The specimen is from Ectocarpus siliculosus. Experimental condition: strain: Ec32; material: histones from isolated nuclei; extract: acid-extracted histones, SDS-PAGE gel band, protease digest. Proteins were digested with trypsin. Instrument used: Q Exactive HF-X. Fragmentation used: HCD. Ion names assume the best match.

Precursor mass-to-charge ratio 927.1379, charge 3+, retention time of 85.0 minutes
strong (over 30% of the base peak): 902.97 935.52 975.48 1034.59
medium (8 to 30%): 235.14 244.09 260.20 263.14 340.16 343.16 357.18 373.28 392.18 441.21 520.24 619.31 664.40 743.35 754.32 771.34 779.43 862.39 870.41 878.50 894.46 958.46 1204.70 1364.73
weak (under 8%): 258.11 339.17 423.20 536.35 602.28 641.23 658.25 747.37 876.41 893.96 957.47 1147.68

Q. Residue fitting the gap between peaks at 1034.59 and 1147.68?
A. Gap 113.09: leucine or isoleucine (L/I), residue mass 113.08.

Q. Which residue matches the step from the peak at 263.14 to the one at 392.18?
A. The two peaks differ by 129.04; this matches glutamate (E), residue mass 129.04.

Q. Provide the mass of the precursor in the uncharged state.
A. 2778.392 Da. Working: subtract the proton mass 1.00728 from the m/z, then multiply by 3.

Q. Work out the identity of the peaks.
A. 235.14 a2 | 244.09 int QD | 258.11 int EQ | 260.20 y2 | 263.14 b2 | 339.17 int VEQ-H2O | 340.16 int PAGN | 343.16 int VQD | 357.18 int VEQ | 373.28 y3 | 392.18 b3 | 441.21 int PAGNT | 520.24 b4 | 536.35 y4 | 602.28 b5-NH3 | 619.31 b5 | 664.40 y5 | 747.37 b6 | 779.43 y6 | 862.39 b7 | 878.50 y7 | 893.96 y17-H2O²⁺ | 894.46 y17-NH3²⁺ | 902.97 y17²⁺ | 935.52 y8 | 957.47 b8-H2O | 958.46 b8-NH3 | 975.48 b8 | 1034.59 y9 | 1147.68 y10 | 1204.70 y11 | 1364.73 y12

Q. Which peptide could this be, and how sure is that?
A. YVEQVQDIPAGNTC[+57.0215]GLVGVDQYLLK
Posterior probability: 99%

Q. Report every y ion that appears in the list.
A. y2, y3, y4, y5, y6, y7, y8, y9, y10, y11, y12 and y17.